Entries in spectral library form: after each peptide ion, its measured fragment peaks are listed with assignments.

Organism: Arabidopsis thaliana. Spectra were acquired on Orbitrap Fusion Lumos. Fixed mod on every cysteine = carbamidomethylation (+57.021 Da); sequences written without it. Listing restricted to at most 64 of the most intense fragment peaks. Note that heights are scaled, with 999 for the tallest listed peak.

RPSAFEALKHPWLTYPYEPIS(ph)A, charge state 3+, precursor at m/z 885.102
110.072 [49] (H immonium)
120.081 [170] (F immonium)
121.078 [52]
129.103 [114]
131.097 [63]
136.076 [163] (Y immonium)
143.118 [64]
159.077 [130] (y2-H3PO4)
159.092 [60] (W immonium)
171.113 [59]
173.129 [70]
183.149 [156] (internal PI-CO)
185.143 [51]
201.124 [58]
211.145 [129] (internal PI)
213.139 [50]
233.129 [48] (internal YP-CO)
257.054 [64] (y2)
261.124 [46] (internal YP)
267.150 [91]
272.161 [124] (y3-H3PO4)
280.166 [107]
295.144 [44]
302.151 [61]
369.214 [824] (y4-H3PO4)
378.143 [51] (internal PIS(ph))
390.167 [96] (internal PYE)
449.267 [93]
467.191 [760] (y4)
480.245 [90]
487.219 [52] (internal PYEP)
560.308 [74] (b10-H2O++)
596.231 [49] (y5)
710.878 [51] (b12++)
758.372 [122] (y7-H3PO4)
762.388 [49]
767.425 [98] (b13++)
767.922 [104] (b13++ iso1)
808.943 [47] (b14-H2O++)
817.945 [122] (b14++)
848.371 [44]
849.375 [139]
856.347 [64] (y7)
872.461 [63] (b8)
877.469 [50]
879.431 [70] (parent-NH3+++)
890.472 [198] (b15-H2O++)
899.477 [512] (b15++)
948.515 [53]
959.456 [54]
1000.562 [90] (b9)
1016.047 [56]
1029.537 [163] (b17++)
1050.492 [49]
1072.043 [54]
1080.064 [100]
1080.562 [167]
1083.439 [59]
1085.053 [150] (b18-H2O++)
1094.057 [999] (b18++)
1137.620 [136] (b10)
1161.568 [44]
1190.513 [45]
1199.640 [58]
Confidence in the match: 99%

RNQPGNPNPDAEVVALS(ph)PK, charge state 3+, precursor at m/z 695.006
120.081 [102]
129.103 [187] (y1-H2O)
131.096 [56]
136.076 [253]
147.113 [74] (y1)
167.081 [67]
175.119 [111]
184.108 [71]
185.092 [60]
186.087 [78]
201.124 [58]
205.096 [91]
212.103 [215]
213.087 [68]
216.098 [51]
235.144 [65]
244.166 [82] (y2)
246.157 [124]
269.125 [55] (internal PGN)
272.172 [127]
273.119 [74]
288.203 [64]
332.108 [59]
361.215 [61]
399.210 [170] (b3)
411.163 [52] (y3)
413.167 [54] (internal PDAE)
417.204 [60]
503.258 [135]
536.250 [52]
553.287 [55] (b5)
554.303 [84] (y11-H3PO4++)
560.279 [999]
595.286 [79] (y5)
596.378 [54] (y6-H3PO4)
603.293 [67] (y11++)
605.254 [72]
616.313 [54]
626.287 [235]
646.293 [55]
647.291 [82]
650.301 [76] (b6-NH3)
659.349 [519]
665.302 [75]
667.328 [586] (b6)
686.830 [50]
720.385 [133]
721.427 [62]
739.370 [50]
794.428 [51]
805.382 [53]
812.378 [52]
821.415 [104]
822.416 [269]
878.425 [239] (b8)
904.454 [57] (y8-H2O)
950.464 [57]
990.473 [66]
992.479 [55]
993.501 [63] (y9)
1007.495 [117]
1094.528 [126]
1107.604 [161] (y11-H3PO4)
1205.582 [269] (y11)
Confidence in the match: 99%

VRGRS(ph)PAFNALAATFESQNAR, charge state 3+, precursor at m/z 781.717
110.072 [75]
113.062 [54]
120.081 [103] (b2-NH3++)
121.078 [72]
129.103 [387]
130.086 [48]
131.097 [179]
136.076 [178]
137.073 [68]
141.103 [95] (internal PA-CO)
143.118 [49]
147.113 [72]
169.097 [121] (internal PA)
171.113 [69]
173.129 [98]
175.119 [46] (y1)
183.149 [55]
184.108 [70]
198.123 [69]
209.092 [222]
211.144 [88]
226.119 [195]
242.150 [60]
243.145 [66]
254.150 [54]
282.181 [75]
299.172 [48] (internal NAL)
402.697 [66] (b7++)
462.236 [51]
476.233 [67] (b8++)
533.253 [156] (b9++)
538.323 [188] (b5-H3PO4)
554.775 [53]
568.773 [210] (b10++)
575.291 [93] (y5)
576.825 [51]
611.317 [144]
625.316 [263] (b11++)
647.361 [48] (b13-H3PO4++)
659.872 [50]
660.832 [224] (b12++)
686.008 [82]
696.352 [173] (b13++)
704.333 [132] (y6)
725.371 [124]
737.871 [111] (b14-H2O++)
743.055 [47]
743.390 [78]
747.377 [57]
749.059 [634] (parent-H3PO4+++)
749.394 [999] (parent-H3PO4+++ iso1)
755.063 [183]
775.716 [131] (parent-H2O+++)
851.403 [167] (y7)
854.424 [61] (y16++)
952.450 [291] (y8)
956.142 [50]
961.481 [95]
1023.487 [280] (y9)
1094.526 [364] (y10)
1207.611 [108] (y11)
1278.644 [58] (y12)
1293.124 [48]
1393.693 [52]
Confidence in the match: 99%